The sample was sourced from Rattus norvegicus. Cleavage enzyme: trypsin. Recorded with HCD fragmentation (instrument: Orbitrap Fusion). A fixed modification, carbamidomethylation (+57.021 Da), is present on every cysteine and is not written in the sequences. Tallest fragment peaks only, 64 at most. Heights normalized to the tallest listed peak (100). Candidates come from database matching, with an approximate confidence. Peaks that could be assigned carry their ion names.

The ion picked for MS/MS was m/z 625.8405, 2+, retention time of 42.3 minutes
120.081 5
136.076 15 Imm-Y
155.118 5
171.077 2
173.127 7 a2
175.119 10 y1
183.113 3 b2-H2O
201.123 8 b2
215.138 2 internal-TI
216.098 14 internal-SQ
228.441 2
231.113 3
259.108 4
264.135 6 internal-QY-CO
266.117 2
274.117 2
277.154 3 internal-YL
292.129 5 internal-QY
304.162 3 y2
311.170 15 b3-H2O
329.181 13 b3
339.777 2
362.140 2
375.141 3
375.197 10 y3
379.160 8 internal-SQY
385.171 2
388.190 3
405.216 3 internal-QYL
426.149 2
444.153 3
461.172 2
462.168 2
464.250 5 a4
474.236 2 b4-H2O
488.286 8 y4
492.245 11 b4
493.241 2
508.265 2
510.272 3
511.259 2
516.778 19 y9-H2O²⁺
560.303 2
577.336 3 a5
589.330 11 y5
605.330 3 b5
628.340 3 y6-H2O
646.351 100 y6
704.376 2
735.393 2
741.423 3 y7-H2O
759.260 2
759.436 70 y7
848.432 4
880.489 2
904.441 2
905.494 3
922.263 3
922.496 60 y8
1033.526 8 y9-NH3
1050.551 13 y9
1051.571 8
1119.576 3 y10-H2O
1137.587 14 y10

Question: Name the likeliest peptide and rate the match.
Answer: LSQYLGTIAER (prob. 0.99)

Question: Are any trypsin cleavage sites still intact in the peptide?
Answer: Zero missed sites.